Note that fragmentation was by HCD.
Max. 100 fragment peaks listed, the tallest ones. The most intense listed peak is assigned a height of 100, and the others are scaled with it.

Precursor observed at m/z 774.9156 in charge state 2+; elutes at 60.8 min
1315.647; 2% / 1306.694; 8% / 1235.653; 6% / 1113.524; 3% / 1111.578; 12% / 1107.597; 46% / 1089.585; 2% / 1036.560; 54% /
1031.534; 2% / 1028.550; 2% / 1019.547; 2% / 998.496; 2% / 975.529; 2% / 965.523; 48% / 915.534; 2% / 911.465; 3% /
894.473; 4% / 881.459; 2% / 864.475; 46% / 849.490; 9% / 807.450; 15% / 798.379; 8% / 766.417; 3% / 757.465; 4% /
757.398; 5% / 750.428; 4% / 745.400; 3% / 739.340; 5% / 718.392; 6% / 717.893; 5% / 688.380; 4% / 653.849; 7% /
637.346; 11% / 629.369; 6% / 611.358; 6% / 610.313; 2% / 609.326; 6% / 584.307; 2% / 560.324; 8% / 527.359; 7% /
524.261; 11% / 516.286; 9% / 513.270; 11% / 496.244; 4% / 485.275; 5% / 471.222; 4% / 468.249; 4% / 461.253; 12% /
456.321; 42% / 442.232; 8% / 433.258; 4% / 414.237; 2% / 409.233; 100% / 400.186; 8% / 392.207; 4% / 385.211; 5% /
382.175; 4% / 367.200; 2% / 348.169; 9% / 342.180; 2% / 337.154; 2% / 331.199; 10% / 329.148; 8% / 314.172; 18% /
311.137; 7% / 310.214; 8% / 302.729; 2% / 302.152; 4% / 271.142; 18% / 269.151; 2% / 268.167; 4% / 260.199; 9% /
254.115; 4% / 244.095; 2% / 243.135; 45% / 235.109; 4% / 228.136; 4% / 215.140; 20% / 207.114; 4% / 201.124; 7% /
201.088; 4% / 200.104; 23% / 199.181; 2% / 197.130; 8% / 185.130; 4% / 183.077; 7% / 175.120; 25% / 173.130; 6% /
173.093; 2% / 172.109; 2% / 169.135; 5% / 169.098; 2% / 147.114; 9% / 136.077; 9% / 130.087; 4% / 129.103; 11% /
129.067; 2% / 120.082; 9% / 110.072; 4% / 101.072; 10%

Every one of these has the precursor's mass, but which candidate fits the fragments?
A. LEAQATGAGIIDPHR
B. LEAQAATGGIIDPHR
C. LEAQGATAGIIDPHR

Option B: LEAQAATGGIIDPHR.

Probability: 99%
Peak assignments: 409.233 = y3+, 1036.560 = y10+, 965.523 = y9+, 864.475 = y8+, 1107.597 = y11+, 243.135 = b2+, 175.120 = y1+, 200.104 = internal-AQ, 215.140 = a2+, 314.172 = b3+, 271.142 = internal-AQA, 807.450 = y7+, 513.270 = b5+, 637.346 = y5+, 524.261 = y4+, 101.072 = imm. Q, 329.148 = internal-EAQ, 400.186 = internal-EAQA, 442.232 = b4+, 1306.694 = y13+, 311.137 = internal-EAQ-H2O, 183.077 = internal-EA-H2O, 653.849 = y13++, 609.326 = y12-H2O++, 1235.653 = y12+, 485.275 = a5+, 110.072 = imm. H, 201.088 = internal-EA, 750.428 = y6+, 228.136 = internal-GGI, 392.207 = y3-NH3+, 894.473 = b10-H2O+, 496.244 = b5-NH3+, 414.237 = a4+, 584.307 = b6+, 172.109 = internal-AQ-CO, 1089.585 = y11-H2O+, 342.180 = internal-AQAA, 173.093 = internal-AT